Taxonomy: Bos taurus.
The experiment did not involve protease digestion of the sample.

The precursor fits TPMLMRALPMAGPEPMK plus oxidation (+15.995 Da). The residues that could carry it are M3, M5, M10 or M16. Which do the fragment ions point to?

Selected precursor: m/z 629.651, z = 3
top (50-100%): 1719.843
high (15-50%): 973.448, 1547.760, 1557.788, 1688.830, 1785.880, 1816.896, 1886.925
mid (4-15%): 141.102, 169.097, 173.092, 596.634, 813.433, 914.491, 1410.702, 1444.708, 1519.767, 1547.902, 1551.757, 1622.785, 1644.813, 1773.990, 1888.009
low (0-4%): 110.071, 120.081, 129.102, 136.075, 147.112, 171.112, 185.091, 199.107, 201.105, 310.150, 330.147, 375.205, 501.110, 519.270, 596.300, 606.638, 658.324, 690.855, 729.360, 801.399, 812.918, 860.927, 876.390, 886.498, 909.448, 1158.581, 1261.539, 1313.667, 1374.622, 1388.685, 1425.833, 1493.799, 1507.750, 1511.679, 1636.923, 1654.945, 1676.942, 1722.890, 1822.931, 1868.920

The modification lies on M10, hence TPMLMRALPM[+15.9949]AGPEPMK. The site that agrees with b8 at 914.491, y9 at 973.448 and y12 at 1313.667 is M10 and not M5. Putting the modification on M10 matches y3 at 375.205, y6 at 658.324 and y7 at 729.360; putting it on M16 does not. Placement on M10 fits y9 at 973.448, y13 at 1444.708 and y14 at 1557.788; placement on M3 does not.

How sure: confident
Fragment ions:
129.102: y1-H2O
147.112: y1
171.112: a2
199.107: b2
330.147: b3
375.205: y3
658.324: y6
729.360: y7
876.390: y8
886.498: a8
909.448: y9-CH4SO
914.491: b8
973.448: y9
1158.581: b10
1313.667: y12
1444.708: y13
1493.799: y14-CH4SO
1557.788: y14
1688.830: y15
1785.880: y16
1886.925: p